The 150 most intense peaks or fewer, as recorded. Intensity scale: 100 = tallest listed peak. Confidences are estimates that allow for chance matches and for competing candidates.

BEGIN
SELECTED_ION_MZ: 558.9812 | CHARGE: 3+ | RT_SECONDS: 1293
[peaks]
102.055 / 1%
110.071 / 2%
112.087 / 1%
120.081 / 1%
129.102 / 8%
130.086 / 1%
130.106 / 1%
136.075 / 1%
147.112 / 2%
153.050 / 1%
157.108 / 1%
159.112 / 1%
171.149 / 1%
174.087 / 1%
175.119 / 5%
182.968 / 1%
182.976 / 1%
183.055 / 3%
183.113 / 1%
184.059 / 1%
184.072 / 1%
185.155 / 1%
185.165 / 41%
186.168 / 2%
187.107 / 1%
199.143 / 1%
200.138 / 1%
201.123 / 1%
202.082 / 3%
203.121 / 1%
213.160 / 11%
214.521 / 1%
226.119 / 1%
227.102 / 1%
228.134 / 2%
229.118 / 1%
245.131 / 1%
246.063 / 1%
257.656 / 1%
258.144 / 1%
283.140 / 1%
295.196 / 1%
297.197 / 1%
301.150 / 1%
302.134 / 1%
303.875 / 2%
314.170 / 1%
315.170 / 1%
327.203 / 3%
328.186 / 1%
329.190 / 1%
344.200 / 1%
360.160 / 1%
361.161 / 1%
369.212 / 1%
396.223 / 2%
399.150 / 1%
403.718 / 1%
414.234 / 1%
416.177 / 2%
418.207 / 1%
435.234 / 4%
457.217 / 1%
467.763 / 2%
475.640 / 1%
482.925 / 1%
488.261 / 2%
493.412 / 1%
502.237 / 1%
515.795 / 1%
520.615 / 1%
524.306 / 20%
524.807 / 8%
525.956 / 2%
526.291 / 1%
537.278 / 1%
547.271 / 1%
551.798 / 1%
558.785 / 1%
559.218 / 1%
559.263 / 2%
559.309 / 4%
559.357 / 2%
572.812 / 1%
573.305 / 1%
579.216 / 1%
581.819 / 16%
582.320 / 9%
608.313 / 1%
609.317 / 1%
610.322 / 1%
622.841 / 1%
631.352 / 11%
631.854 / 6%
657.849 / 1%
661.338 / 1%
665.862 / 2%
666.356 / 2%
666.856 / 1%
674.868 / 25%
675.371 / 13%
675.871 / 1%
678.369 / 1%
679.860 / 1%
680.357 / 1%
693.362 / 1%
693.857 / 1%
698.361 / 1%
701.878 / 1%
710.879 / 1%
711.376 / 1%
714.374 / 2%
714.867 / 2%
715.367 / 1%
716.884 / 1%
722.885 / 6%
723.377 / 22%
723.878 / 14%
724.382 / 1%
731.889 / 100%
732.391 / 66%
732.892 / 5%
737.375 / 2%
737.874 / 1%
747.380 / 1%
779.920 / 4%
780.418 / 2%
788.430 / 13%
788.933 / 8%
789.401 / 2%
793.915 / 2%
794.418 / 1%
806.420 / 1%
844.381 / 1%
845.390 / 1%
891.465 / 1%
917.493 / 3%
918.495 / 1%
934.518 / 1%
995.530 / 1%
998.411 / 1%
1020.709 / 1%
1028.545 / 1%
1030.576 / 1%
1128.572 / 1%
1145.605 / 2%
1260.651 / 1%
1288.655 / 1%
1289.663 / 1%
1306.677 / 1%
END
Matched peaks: 731.89 y12²⁺, 732.39 y12²⁺ M+1, 185.17 a2, 674.87 y11²⁺, 723.38 y12-NH3²⁺, 524.31 y8²⁺, 581.82 y9²⁺, 723.88 y12-NH3²⁺ M+1, 788.43 y13²⁺, 675.37 y11²⁺ M+1, 631.35 y10²⁺, 213.16 b2, 582.32 y9²⁺ M+1, 524.81 y8²⁺ M+1, 788.93 y13²⁺ M+1, 631.85 y10²⁺ M+1, 722.89 y12-H2O²⁺, 732.89 y12²⁺ M+2, 175.12 y1, 779.92 y13-NH3²⁺, 435.23 y3, 202.08 int(NS), 327.20 b3, 917.49 y7-NH3, 186.17 a2 M+1, 467.76 y7²⁺, 780.42 y13-NH3²⁺ M+1, 666.36 y11-NH3²⁺, 525.96 y13³⁺, 228.13 int(IN), 789.40 y6-NH3, 488.26 y12³⁺, 416.18 int(NSVD), 1145.61 y9-NH3, 665.86 y11-H2O²⁺, 396.22 b4-H2O, 573.31 y9-NH3²⁺, 283.14 int(NSV-H2O), 515.80 y8-NH3²⁺, 301.15 int(NSV), 201.12 int(DI-CO), 610.32 b6-H2O, 678.37 y5, 526.29 y13³⁺ M+1, 174.09 int(NS-CO), 661.34 y5-NH3, 918.50 y7-NH3 M+1, 328.19 int(VDI), 666.86 y11-NH3²⁺ M+1, 159.11 int(SV-CO), 187.11 int(SV), 229.12 int(DI), 675.87 y11²⁺ M+2, 622.84 y10-NH3²⁺, 724.38 y12-NH3²⁺ M+2, 418.21 y3-NH3, 302.13 int(SVD), 414.23 b4, 934.52 y7, 157.11 y1-H2O, 136.08 Imm-Y, 572.81 y9-H2O²⁺, 403.72 y6²⁺, 184.07 int(NS-H2O), 806.42 y6, 200.14 int(IN-CO), 1030.58 y8-NH3, 112.09 Imm-R-NH3
What it could be: {"VINSVDIKQSRPYR": 0.99}
Mods: none | Monoisotopic mass: 1673.9213 Da | Precursor mass error: +0.3 ppm | Intensity explained: 86% | Backbone bonds with an ion: 11 of 13 | From protein: WD repeat-containing protein 1 (WDR1, O75083) | Position in protein: 148-161 | Neutral mass: 1673.922 Da | Stretches of unproven order: S10-R11, P12-Y13

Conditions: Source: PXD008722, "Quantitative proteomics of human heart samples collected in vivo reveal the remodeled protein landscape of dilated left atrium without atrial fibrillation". The sample comes from Homo sapiens. Proteolysis was carried out with trypsin. Setup: Q Exactive, HCD.